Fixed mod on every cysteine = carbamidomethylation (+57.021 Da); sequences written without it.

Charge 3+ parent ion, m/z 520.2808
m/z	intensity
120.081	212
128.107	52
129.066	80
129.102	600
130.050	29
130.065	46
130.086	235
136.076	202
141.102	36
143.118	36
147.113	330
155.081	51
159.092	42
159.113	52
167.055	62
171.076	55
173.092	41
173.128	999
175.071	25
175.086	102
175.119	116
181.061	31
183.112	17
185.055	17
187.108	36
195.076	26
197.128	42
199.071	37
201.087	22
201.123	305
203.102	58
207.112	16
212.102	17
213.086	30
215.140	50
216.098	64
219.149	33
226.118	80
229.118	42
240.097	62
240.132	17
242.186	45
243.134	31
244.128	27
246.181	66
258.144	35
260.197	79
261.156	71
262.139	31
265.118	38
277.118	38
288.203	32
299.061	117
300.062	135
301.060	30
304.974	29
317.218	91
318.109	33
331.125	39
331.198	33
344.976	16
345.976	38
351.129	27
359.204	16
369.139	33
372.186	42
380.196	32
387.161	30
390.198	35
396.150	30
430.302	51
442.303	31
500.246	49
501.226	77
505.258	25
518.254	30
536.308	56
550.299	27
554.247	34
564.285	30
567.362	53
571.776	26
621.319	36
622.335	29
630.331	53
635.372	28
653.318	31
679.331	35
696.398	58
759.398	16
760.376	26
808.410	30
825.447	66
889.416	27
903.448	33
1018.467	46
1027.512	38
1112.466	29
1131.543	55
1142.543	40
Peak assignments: 129.102 is y1-18 | 130.086 is y1-17 | 147.113 is y1 | 159.113 is a2 | 187.108 is b2 | 244.128 is y2-17 | 261.156 is y2 | 372.186 is y3-18 | 390.198 is y3 | 500.246 is y4-18 | 501.226 is y4-17 | 518.254 is y4 | 621.319 is y10-18^2 | 630.331 is y10^2 | 760.376 is y6 | 889.416 is y7 | 1018.467 is y8 | 1131.543 is y9
Leading candidate: VSLKLEEEIQENK
How sure: 0.99
Competing matches: none found
Chemical formula: C67H115N17O25
Theoretical neutral mass: 1557.8250 Da
Mass error: -2.8 ppm
Matched intensity: 27%
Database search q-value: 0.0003
From protein: Synaptonemal complex protein 1 (Sycp1, Q62209)
Position in protein: 155-167
Protein's organism: Mus musculus

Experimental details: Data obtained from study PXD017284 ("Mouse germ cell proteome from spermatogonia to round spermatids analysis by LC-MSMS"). Species of origin: Mus musculus. Lysis in urea/thiourea/SDS buffer, DTT reduction, IAM alkylation, trypsin digestion; high-pH reversed-phase fractionation into five fractions; Ultimate 3000 nanoLC with Q Exactive HF data-dependent MS/MS. Recorded for this sample: material: male germ cells; time: round spermatids; fraction: fraction 1. Protein cleavage by trypsin. MS2 spectra: HCD, acquired on Q Exactive HF.